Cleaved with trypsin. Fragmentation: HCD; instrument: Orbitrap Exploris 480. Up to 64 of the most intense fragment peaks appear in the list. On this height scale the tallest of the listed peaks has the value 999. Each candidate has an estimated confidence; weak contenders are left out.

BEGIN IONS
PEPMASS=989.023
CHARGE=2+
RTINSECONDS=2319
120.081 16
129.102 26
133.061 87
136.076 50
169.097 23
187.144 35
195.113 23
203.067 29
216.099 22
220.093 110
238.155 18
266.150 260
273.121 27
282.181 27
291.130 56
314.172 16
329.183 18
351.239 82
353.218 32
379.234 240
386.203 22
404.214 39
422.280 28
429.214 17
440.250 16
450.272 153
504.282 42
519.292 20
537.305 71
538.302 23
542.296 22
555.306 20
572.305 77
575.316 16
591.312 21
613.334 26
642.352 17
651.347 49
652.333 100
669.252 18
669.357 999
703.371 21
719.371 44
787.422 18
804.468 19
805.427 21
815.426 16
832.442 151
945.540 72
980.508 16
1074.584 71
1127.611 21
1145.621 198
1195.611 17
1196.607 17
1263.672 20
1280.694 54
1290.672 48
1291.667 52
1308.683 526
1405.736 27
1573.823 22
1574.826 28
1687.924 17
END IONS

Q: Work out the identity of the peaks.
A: y1+ +N at 133.061, y2+ +S at 220.093, y3+ +A at 291.130, y4+ +I at 404.214, y6+ +PA at 572.305, y7+ +P at 669.357, b4+ at 504.282, b5+ +S at 591.312, b6+ +Q at 719.371, b8+ +IL at 945.540, b9+ +E at 1074.584, b10+ +A at 1145.621, b11+ +Y at 1308.683, b12+ +P at 1405.736, b12++ at 703.371, b14+ +PA at 1573.823, b14++ at 787.422, y2-NH3+ at 203.067, y3-H2O+ at 273.121, y4-H2O+ at 386.203, y7-H2O+ at 651.347, y7-NH3+ at 652.333, b7-NH3+ at 815.426, b10-H2O+ at 1127.611, b11-H2O+ at 1290.672, b11-NH3+ at 1291.667, a11+ at 1280.694, precursor-NH3++ at 980.508, int(PA) at 169.097, int(PP) at 195.113, int(SQ) at 216.099, int(PPA) at 266.150, int(PAI) at 282.181, int(LEA) at 314.172, int(SQI) at 329.183, int(PAIA) at 353.218, int(PPAI) at 379.234, int(AYPP) at 429.214, int(PAIAS) at 440.250, int(PPAIA) at 450.272, int(PPAIAS) at 537.305, immonium F at 120.081, immonium Y at 136.076, b14+ M+1 at 1574.826

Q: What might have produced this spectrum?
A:
* KEFVSQILEAYPPAIASN: 99%

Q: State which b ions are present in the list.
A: b4, b5, b6, b8, b9, b10, b11, b12 and b14.

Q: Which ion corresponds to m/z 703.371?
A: Assignment for m/z 703.371: b12++, i.e. the first 12 residues (KEFVSQILEAYP), charge 2+.

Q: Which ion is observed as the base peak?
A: The ion y7+ accounts for m/z 669.357: the last 7 residues (PPAIASN), charge 1+.